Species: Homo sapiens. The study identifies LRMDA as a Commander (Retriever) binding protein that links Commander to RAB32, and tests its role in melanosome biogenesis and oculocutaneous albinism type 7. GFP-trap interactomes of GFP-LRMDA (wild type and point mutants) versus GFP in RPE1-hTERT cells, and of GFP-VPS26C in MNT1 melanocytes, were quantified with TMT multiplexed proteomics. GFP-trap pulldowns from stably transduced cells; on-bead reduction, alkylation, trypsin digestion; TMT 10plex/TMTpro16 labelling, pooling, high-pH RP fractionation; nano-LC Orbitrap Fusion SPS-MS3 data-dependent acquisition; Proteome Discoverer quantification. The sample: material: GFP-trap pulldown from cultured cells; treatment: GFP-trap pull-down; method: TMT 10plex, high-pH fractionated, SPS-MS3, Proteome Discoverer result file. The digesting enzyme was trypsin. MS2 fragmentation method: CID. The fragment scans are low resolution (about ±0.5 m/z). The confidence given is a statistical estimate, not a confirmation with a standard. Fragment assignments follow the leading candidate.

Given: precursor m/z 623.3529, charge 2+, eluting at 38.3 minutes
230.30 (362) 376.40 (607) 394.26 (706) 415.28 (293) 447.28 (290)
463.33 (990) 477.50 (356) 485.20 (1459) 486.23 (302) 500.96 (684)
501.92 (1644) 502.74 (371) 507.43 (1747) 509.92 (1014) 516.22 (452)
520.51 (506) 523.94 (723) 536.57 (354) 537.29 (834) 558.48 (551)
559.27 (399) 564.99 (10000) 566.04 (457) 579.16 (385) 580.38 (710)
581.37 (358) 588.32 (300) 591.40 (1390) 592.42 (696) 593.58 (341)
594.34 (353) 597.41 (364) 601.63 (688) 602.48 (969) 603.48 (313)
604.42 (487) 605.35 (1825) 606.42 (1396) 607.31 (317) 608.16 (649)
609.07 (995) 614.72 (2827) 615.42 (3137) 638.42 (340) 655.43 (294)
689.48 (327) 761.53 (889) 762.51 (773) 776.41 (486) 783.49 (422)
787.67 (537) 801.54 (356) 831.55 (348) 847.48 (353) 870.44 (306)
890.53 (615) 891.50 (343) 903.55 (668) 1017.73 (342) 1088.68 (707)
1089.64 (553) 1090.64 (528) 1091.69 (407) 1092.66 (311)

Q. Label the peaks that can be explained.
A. {"y1": 376.40, "y2": 463.33, "y3": 591.40, "y5": 761.53, "y6": 890.53, "y7(2+)": 509.92, "b4": 485.20, "b6": 655.43, "b7": 783.49, "b8": 870.44, "b6-NH3": 638.42, "b4+i": 486.23, "y3+i": 592.42, "y6+i": 891.50}

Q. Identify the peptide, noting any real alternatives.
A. {"NLQEGLQSK[TMT6plex]": "99%"}

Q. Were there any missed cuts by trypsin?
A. None were missed.